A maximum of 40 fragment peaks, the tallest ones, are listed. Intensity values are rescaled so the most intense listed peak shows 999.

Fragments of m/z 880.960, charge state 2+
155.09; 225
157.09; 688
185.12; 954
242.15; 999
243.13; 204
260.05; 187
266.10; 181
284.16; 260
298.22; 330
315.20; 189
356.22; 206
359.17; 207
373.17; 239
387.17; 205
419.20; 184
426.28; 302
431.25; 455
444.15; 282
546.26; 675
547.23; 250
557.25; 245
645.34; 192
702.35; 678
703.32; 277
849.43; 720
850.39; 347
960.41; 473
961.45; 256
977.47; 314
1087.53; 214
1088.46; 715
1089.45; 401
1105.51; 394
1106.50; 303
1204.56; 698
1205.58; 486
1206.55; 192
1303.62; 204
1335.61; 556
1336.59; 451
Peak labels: 155.09: y1; 284.16: y2; 431.25: y3; 546.26: y4; 645.34: y5; 702.35: y6; 849.43: y7; 977.47: y8; 1105.51: y9; 1204.56: y10; 1335.61: y11; 185.12: b2; 298.22: b3; 426.28: b4; 557.25: b5; 266.10: y2-H2O; 1087.53: y9-H2O; 157.09: a2; 547.23: y4 isotope; 703.32: y6 isotope; 850.39: y7 isotope; 1106.50: y9 isotope; 1205.58: y10 isotope; 1336.59: y11 isotope
Top hit: ALLQMVQQFGVDFEK[Label:13C(6)15N(2)] - 99%
Calculated monoisotopic mass: 1759.9058 Da
Matched intensity: 66%
From protein: Dynamin-2 (DNM2, P50570)
Protein positions: 328-342
Organism: Homo sapiens
Precursor neutral mass: 1759.905 Da
Order taken from the database: A1-L2

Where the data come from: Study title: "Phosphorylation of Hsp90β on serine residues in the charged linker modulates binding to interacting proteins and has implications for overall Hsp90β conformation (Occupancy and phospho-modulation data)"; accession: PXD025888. Source species: Homo sapiens. Instrument of acquisition: Orbitrap Fusion. Fragments were measured at unit resolution, so match them within 0.5 m/z.